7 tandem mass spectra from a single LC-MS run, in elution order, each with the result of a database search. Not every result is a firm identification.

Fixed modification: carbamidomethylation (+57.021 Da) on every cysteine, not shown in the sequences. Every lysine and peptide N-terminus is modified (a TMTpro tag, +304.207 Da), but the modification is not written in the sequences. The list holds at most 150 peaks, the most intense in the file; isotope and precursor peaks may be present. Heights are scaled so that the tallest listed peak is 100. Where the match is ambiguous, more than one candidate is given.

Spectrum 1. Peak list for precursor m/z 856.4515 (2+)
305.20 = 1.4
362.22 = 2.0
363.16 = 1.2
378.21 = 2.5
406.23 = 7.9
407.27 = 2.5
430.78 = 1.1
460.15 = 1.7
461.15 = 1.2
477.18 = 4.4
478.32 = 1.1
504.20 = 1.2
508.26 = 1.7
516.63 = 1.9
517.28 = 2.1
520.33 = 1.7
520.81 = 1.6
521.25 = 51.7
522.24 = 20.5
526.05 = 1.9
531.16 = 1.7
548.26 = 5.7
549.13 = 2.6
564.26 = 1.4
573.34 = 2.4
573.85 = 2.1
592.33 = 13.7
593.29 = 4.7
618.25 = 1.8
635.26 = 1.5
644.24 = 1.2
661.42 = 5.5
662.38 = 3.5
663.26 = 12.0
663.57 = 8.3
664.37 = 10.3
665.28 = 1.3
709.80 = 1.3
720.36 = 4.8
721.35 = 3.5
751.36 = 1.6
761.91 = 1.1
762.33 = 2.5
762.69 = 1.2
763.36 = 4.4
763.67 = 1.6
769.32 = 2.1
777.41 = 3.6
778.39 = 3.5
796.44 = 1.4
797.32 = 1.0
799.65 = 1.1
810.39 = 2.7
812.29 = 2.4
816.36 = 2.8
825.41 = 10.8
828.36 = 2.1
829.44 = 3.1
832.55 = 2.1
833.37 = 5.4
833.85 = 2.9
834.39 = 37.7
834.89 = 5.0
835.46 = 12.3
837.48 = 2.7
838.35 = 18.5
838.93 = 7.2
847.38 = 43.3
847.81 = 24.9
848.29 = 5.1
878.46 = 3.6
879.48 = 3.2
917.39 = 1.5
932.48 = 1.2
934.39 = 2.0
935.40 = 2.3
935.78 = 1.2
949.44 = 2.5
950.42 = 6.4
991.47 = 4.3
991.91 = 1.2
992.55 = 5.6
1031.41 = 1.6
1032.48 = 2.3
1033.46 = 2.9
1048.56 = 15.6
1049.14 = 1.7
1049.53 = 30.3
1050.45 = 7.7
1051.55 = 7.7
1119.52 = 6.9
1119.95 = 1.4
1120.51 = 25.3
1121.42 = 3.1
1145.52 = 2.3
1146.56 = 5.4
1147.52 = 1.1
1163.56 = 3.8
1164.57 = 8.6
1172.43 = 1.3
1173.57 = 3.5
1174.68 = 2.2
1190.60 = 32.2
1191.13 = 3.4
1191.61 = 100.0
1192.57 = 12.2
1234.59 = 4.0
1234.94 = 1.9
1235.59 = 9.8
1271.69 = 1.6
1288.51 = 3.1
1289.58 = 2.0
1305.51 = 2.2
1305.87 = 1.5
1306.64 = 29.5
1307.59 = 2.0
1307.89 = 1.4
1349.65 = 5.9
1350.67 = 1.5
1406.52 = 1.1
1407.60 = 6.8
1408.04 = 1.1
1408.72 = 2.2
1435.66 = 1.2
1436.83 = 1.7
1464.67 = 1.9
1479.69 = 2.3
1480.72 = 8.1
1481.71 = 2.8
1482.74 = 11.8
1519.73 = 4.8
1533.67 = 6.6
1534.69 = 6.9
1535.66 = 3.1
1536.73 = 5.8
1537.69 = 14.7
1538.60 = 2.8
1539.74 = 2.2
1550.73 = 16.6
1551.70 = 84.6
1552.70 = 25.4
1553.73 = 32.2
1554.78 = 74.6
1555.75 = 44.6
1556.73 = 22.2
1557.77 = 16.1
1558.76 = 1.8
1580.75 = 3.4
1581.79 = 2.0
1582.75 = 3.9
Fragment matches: 378.21 a1 | 406.23 b1 | 407.27 b1 isotope | 477.18 y4 | 478.32 y4 isotope | 521.25 b2 | 522.24 b2 isotope | 548.26 y5 | 549.13 y5 isotope | 592.33 b3 | 593.29 b3 isotope | 661.42 y6 | 663.26 b4 | 720.36 b5 | 762.33 y7 | 777.41 b6 | 833.37 y8 | 847.38 parent-H2O^2 | 878.46 b7 | 949.44 b8 | 991.47 y10 | 1032.48 b9-H2O | 1048.56 y11 | 1119.52 y12 | 1145.52 b10-H2O | 1163.56 b10 | 1173.57 y13-NH3 | 1174.68 y13-NH3 isotope | 1190.60 y13 | 1234.59 b11 | 1519.73 b14-NH3 | 1536.73 b14
Sequences that fit:
1) TDAAGGTATLANSTR with an M+1 precursor	95%
Mods: only the fixed ones; Order not shown by the fragments: N12-T14

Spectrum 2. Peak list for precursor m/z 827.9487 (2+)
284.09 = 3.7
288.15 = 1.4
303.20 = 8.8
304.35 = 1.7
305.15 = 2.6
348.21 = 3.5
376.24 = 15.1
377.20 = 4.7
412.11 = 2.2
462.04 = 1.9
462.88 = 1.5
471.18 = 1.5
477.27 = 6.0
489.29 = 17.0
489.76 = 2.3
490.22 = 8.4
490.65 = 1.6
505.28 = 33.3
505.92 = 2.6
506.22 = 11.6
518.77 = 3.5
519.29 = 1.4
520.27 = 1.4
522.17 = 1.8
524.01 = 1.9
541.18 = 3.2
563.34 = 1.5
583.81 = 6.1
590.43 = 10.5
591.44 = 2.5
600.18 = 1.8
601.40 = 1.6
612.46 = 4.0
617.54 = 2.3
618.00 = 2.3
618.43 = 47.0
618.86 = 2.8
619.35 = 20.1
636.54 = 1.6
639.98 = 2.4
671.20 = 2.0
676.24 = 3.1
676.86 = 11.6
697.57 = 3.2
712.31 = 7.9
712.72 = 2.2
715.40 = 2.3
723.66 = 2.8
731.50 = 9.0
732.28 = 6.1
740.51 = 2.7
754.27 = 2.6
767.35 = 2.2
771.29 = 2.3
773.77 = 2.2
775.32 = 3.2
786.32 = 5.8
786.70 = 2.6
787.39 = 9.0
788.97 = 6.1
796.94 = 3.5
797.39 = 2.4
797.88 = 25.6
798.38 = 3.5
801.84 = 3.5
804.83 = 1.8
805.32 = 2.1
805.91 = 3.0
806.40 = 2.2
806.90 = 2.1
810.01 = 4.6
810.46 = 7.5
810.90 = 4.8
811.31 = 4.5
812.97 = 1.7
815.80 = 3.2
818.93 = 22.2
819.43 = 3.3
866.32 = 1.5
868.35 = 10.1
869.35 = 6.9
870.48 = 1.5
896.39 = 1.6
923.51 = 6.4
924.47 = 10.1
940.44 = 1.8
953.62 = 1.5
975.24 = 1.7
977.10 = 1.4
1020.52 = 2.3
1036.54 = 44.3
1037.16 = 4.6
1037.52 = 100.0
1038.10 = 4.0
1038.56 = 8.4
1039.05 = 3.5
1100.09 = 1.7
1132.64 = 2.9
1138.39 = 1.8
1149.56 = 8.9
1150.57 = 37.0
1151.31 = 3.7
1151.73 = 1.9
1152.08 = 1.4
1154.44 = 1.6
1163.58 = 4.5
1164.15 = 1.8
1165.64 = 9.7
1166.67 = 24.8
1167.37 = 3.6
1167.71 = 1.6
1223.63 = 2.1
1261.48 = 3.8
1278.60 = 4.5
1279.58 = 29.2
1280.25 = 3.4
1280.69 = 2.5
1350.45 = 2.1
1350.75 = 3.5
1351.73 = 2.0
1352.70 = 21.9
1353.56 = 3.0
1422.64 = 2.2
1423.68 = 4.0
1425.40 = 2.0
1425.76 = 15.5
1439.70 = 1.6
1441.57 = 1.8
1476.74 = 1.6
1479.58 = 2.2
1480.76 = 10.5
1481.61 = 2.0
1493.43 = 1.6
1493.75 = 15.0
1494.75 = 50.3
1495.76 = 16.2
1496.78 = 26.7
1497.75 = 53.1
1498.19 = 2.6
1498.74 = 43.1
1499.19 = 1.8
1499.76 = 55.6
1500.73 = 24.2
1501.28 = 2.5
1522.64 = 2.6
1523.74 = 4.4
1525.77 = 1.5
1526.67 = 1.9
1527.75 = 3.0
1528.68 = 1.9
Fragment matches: 303.20 y3 | 348.21 a1 | 376.24 b1 | 377.20 b1 isotope | 477.27 a2 | 489.29 y5 | 505.28 b2 | 590.43 a3 | 618.43 b3 | 715.40 b4 | 731.50 y7 | 868.35 y8 | 869.35 y8 isotope | 923.51 b6 | 1036.54 y10 | 1132.64 y11-NH3 | 1149.56 y11 | 1165.64 b8 | 1278.60 y12
Sequences that fit:
1) AELPAHLEGEAGR with an M+1 precursor	99%
Mods: only the fixed ones; Order not shown by the fragments: L7-E8, G9-E10, A11-R13

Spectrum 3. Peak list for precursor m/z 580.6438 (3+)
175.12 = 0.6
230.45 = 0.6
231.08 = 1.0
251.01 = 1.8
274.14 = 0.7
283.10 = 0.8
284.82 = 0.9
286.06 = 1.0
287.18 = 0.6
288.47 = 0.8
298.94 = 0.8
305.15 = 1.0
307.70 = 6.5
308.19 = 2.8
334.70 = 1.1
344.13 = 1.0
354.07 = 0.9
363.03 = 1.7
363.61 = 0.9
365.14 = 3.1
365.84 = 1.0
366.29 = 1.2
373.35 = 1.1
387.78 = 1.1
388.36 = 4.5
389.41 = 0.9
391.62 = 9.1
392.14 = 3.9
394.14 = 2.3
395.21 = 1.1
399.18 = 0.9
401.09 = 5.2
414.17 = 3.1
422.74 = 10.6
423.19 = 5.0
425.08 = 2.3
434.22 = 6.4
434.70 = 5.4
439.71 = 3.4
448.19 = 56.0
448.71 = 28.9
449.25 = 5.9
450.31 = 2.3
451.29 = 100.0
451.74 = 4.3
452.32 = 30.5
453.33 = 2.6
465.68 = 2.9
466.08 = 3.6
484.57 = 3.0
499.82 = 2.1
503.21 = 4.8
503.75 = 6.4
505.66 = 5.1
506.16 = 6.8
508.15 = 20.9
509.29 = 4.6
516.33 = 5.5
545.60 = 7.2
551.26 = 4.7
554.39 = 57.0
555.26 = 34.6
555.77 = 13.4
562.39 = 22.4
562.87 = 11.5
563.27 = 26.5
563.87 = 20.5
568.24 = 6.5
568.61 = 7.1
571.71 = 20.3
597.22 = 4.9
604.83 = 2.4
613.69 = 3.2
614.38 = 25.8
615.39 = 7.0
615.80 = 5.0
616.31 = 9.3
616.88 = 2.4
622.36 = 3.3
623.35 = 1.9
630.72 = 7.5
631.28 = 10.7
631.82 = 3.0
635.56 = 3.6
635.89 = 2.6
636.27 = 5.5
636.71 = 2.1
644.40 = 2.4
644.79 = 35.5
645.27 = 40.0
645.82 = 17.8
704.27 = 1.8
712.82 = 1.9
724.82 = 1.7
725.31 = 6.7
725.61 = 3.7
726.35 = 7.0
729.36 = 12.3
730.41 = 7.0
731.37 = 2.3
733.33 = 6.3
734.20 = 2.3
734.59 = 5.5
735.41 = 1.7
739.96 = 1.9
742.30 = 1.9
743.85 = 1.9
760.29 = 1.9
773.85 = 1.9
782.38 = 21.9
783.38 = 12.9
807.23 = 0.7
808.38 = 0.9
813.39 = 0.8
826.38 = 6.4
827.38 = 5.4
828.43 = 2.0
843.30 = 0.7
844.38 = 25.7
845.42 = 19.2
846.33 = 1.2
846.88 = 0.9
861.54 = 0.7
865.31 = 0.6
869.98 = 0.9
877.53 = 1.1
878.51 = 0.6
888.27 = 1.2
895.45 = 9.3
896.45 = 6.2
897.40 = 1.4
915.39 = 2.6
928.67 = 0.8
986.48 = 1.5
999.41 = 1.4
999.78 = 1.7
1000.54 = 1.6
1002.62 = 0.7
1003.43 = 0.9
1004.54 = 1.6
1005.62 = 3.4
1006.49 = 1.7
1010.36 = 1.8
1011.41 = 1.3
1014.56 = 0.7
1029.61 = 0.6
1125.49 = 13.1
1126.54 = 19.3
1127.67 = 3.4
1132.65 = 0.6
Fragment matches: 391.62 b4^2 | 422.74 y4^2 | 434.22 y1-NH3 | 448.19 b5^2 | 451.29 y1 | 508.15 y6^2 | 554.39 b7-H2O^2 | 562.87 y7-H2O^2 | 571.71 y7^2 | 597.22 b2 | 614.38 y2 | 615.39 y2 isotope | 645.27 b8^2 | 725.31 b3 | 729.36 y3 | 730.41 y3 isotope | 782.38 b4 | 783.38 b4 isotope | 844.38 y4 | 895.45 b5 | 896.45 b5 isotope | 1125.49 b7
Sequences that fit:
1) YEQGIDDYK with an M+1 precursor	99%
Mods: only the fixed ones; Order not shown by the fragments: Y1-E2

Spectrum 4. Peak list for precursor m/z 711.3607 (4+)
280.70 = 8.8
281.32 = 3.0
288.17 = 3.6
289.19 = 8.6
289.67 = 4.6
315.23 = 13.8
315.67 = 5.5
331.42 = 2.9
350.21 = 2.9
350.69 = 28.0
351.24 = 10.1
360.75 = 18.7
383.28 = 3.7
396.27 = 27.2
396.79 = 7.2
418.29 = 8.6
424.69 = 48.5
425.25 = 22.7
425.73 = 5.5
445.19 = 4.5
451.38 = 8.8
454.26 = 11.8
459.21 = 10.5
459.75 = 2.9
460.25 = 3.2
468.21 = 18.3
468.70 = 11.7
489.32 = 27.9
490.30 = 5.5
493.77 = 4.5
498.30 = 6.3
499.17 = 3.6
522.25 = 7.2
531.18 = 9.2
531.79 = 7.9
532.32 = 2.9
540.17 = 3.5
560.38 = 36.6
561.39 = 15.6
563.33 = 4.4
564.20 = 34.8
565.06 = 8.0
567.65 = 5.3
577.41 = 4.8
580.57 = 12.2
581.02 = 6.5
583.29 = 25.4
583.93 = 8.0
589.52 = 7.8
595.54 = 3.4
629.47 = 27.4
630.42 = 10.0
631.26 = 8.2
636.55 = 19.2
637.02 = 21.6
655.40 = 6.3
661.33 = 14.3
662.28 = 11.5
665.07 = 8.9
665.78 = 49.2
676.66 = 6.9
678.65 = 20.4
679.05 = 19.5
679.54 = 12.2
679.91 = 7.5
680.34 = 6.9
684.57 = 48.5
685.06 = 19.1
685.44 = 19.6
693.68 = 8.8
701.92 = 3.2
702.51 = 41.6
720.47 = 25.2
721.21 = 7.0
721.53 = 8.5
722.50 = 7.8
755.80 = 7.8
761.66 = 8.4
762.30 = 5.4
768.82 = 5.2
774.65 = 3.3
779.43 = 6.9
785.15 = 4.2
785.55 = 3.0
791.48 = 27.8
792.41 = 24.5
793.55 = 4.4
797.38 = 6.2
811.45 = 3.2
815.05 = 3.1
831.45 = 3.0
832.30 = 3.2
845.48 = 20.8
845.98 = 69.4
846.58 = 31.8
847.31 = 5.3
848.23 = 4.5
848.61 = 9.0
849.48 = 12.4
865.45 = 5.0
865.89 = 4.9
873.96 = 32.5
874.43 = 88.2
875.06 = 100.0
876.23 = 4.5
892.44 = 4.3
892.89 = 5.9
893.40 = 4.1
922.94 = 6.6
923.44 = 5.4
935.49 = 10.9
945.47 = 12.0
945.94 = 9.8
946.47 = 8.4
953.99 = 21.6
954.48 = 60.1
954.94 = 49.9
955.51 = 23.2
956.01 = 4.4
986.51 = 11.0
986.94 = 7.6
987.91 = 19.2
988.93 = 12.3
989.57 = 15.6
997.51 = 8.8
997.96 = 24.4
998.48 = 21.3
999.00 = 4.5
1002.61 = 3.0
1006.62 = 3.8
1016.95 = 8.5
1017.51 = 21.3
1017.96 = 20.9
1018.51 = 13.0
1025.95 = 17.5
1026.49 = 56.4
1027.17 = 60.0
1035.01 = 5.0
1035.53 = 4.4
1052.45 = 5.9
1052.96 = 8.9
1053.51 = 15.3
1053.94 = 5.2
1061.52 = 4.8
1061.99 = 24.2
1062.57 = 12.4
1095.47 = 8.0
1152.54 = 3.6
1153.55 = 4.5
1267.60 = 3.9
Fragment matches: 383.28 y3 | 418.29 b1 | 489.32 b2 | 490.30 b2 isotope | 498.30 y4 | 560.38 b3 | 561.39 b3 isotope | 564.20 y15^3 | 661.33 y5 | 665.78 y18^3 | 684.57 y19^3 | 720.47 b4 | 791.48 b5 | 831.45 y7 | 845.48 y15^2 | 848.61 b6 | 874.43 y16^2 | 935.49 b7 | 945.47 y8 | 953.99 y17^2 | 1026.49 y19^2 | 1095.47 b8 | 1152.54 b9
Sequences that fit:
1) LAACAGSCGPGNLHLINGLYDAHR with an M+1 precursor	45%
2) LAACAGSCGPGNLHLIN[Deamidated]GLYDAHR	35%
3) LAACAGSCGPGN[Deamidated]LHLINGLYDAHR	15%
Either deamidation, or the instrument picked a heavier isotope.

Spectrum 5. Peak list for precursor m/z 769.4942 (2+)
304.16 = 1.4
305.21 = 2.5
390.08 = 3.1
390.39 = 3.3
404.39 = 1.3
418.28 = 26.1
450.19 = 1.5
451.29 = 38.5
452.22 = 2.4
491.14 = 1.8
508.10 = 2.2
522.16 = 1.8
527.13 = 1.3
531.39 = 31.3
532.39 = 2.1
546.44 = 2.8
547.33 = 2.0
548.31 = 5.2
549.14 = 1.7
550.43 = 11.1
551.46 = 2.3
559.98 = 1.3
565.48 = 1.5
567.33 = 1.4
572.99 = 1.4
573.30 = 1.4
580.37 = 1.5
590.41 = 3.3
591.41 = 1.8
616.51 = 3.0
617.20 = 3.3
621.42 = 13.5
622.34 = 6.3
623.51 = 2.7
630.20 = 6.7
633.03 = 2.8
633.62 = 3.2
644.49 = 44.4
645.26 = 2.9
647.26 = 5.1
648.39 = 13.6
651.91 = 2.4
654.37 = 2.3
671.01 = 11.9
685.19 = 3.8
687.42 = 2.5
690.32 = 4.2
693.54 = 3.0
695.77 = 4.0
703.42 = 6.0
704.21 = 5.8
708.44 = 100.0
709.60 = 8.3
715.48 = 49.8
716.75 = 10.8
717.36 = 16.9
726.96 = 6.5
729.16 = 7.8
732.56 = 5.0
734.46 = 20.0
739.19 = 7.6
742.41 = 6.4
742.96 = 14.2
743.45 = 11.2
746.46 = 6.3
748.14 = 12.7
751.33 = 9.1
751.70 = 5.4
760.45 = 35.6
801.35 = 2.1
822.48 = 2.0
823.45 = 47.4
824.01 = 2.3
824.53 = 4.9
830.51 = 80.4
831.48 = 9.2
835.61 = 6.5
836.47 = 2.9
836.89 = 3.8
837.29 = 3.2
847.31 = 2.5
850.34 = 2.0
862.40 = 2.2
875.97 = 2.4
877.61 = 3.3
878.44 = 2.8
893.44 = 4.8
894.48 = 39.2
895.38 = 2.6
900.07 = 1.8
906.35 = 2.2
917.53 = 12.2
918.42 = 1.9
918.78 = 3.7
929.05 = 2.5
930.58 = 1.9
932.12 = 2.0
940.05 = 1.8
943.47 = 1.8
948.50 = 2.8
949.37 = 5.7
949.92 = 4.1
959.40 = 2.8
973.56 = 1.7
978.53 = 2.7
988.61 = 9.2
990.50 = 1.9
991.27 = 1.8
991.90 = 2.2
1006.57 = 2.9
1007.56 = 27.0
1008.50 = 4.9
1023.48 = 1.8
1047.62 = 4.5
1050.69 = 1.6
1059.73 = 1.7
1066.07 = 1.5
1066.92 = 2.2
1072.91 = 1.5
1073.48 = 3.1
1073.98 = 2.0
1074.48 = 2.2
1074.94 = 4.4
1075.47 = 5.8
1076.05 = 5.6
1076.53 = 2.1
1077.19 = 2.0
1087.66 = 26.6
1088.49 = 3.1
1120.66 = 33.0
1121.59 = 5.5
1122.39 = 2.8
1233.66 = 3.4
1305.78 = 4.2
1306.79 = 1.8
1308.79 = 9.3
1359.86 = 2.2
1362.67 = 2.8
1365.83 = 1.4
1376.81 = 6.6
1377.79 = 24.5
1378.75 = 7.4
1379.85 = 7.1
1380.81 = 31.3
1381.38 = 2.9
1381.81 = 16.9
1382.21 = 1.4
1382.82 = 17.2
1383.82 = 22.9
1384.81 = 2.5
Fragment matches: 418.28 b1 | 451.29 y1 | 452.22 y1 isotope | 531.39 b2 | 550.43 y2 | 551.46 y2 isotope | 616.51 a3 | 621.42 y3 | 622.34 y3 isotope | 644.49 b3 | 708.44 y4 | 709.60 y4 isotope | 715.48 b4 | 760.45 parent-H2O^2 | 823.45 y5 | 830.51 b5 | 831.48 b5 isotope | 894.48 y6 | 895.38 y6 isotope | 917.53 b6 | 918.42 b6 isotope | 988.61 b7 | 1007.56 y7 | 1008.50 y7 isotope | 1087.66 b8 | 1088.49 b8 isotope | 1120.66 y8 | 1121.59 y8 isotope
Sequences that fit:
1) LLLAN[Deamidated]SAVK	99%
Mods: deamidation on N5; Order not shown by the fragments: none

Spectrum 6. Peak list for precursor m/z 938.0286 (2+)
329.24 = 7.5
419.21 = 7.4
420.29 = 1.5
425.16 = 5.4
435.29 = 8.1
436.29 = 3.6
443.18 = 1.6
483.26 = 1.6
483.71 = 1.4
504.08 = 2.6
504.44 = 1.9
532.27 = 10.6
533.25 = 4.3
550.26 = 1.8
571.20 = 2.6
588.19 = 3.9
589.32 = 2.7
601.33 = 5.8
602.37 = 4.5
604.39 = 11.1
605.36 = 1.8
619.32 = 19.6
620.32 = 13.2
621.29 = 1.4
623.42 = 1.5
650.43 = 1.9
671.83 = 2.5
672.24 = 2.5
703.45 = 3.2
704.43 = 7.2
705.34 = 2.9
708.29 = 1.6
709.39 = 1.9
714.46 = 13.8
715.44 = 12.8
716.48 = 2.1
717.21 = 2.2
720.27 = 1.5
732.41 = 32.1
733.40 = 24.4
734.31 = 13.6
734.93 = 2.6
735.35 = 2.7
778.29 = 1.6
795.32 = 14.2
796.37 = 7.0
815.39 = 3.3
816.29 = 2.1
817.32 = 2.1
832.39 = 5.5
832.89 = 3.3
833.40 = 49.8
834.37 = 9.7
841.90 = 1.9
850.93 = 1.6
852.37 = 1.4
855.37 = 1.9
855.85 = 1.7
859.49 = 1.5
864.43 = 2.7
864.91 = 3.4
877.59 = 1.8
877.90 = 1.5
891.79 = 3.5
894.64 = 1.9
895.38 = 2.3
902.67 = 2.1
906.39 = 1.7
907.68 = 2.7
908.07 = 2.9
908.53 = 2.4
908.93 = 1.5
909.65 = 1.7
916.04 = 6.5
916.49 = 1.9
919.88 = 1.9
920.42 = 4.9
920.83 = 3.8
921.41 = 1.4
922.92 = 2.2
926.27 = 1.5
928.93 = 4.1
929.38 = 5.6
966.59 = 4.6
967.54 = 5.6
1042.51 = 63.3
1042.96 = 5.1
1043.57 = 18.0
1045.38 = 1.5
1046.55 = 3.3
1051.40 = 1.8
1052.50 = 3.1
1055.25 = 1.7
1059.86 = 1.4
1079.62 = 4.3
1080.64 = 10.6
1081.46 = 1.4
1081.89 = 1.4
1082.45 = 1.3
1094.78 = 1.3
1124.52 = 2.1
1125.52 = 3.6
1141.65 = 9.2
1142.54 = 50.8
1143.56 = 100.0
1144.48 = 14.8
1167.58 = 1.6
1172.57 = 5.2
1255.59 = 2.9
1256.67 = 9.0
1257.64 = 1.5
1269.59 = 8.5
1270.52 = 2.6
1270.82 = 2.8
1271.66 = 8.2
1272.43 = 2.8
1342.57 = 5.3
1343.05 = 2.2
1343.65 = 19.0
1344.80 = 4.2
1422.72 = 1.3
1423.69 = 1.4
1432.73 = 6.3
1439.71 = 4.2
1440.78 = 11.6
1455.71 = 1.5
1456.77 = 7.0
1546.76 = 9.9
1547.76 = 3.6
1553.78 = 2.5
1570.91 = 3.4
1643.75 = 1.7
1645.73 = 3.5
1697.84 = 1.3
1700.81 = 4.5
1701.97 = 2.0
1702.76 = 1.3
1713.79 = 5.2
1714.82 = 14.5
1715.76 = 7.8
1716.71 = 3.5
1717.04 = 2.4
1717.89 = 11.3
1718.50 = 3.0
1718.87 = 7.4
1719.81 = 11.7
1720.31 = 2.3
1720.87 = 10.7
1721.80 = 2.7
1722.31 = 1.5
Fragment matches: 419.21 b1 | 420.29 b1 isotope | 435.29 y3 | 532.27 b2 | 601.33 b3-H2O | 619.32 b3 | 671.83 y12^2 | 704.43 a4 | 714.46 b4-H2O | 732.41 b4 | 795.32 y7 | 796.37 y7 isotope | 966.59 b6 | 1079.62 b7 | 1124.52 y10-H2O | 1125.52 y10-NH3 | 1142.54 y10 | 1255.59 y11 | 1342.57 y12 | 1439.71 b11
Sequences that fit:
1) NLSIPHISTGDLFR with an M+1 precursor	99%
Mods: only the fixed ones; Order not shown by the fragments: P5-H6, S8-D11, L12-R14

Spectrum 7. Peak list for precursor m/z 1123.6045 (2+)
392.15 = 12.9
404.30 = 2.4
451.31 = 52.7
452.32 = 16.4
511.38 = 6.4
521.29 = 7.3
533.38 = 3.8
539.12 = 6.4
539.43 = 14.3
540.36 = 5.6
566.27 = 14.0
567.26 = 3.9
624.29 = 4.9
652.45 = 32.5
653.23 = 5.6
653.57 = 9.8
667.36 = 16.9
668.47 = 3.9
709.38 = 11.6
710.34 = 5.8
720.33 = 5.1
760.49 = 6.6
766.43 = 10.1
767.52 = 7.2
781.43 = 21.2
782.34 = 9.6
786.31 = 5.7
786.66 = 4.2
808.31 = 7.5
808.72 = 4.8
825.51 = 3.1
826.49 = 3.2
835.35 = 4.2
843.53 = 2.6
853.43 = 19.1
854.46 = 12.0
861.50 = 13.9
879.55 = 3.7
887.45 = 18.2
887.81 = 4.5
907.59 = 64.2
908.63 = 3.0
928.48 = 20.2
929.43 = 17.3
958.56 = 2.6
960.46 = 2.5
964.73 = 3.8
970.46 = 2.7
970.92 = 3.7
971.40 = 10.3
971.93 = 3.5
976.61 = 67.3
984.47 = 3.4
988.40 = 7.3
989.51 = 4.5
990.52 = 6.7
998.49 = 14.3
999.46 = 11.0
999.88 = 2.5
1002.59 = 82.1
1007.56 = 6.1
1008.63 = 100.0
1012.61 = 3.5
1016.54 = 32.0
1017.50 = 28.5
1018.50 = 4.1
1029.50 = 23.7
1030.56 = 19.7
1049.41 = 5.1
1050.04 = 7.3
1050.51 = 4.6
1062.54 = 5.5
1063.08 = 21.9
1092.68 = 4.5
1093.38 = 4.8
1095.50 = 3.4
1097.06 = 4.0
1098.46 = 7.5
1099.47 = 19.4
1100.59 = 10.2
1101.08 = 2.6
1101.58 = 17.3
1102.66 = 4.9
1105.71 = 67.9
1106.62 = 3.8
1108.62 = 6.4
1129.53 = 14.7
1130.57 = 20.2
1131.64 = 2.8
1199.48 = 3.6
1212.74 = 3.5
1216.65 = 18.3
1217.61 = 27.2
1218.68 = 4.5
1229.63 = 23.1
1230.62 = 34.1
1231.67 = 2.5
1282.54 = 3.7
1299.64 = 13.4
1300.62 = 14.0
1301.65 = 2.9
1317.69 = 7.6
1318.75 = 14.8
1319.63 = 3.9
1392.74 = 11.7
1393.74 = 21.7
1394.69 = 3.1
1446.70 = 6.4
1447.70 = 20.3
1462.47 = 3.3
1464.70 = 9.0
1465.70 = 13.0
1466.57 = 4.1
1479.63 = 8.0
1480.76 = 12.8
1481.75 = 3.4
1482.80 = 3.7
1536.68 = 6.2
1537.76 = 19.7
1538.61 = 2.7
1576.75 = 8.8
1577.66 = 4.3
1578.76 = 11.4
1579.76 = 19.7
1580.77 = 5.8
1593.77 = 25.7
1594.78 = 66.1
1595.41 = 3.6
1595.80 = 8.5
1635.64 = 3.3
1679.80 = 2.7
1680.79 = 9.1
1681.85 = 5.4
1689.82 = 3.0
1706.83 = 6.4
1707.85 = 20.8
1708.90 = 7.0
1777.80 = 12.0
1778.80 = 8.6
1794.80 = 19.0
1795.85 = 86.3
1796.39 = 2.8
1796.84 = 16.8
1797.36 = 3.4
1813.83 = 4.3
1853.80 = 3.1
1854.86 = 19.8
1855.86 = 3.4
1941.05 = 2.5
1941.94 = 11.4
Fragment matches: 392.15 b1 | 451.31 y1 | 452.32 y1 isotope | 511.38 a2 | 521.29 b2-H2O | 539.43 b2 | 540.36 b2 isotope | 566.27 y2 | 567.26 y2 isotope | 624.29 a3 | 652.45 b3 | 667.36 y3 | 668.47 y3 isotope | 709.38 b4 | 710.34 b4 isotope | 766.43 b5 | 781.43 y4 | 782.34 y4 isotope | 825.51 a6 | 853.43 b6 | 854.46 b6 isotope | 928.48 y5 | 998.49 b7-H2O | 999.46 b7-H2O isotope | 1012.61 y6-NH3 | 1016.54 b7 | 1029.50 y6 | 1030.56 y6 isotope | 1101.58 a8 | 1129.53 b8 | 1216.65 b9 | 1229.63 y8 | 1299.64 b10-H2O | 1317.69 b10 | 1392.74 y9 | 1446.70 b11-H2O | 1464.70 b11 | 1536.68 y11 | 1576.75 y12-NH3 | 1577.66 y12-NH3 isotope | 1578.76 b12 | 1593.77 y12 | 1679.80 b13 | 1689.82 y13-NH3 | 1706.83 y13 | 1777.80 b14-NH3 | 1778.80 b14-NH3 isotope | 1794.80 b14
Sequences that fit:
1) SFLGGSYLSTFNTDK with an M+1 precursor	90%
2) SFLGGSYLSTFN[Deamidated]TDK	10%
Either deamidation, or the instrument picked a heavier isotope.
Mods: only the fixed ones; Order not shown by the fragments: none

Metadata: The origin of the sample is Streptomyces formicae. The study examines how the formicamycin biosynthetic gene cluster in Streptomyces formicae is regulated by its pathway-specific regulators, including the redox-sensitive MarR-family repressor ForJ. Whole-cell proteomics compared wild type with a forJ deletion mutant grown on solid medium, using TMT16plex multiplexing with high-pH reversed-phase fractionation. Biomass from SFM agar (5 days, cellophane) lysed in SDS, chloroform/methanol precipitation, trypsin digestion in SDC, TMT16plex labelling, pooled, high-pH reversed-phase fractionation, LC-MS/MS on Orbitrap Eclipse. The sample: material: whole-cell biomass; medium: SFM agar; time: 5 days growth. The proteins had been digested by trypsin. Precursors were fragmented using CID; instrument: Orbitrap Eclipse. The fragment scans are low resolution (about ±0.5 m/z).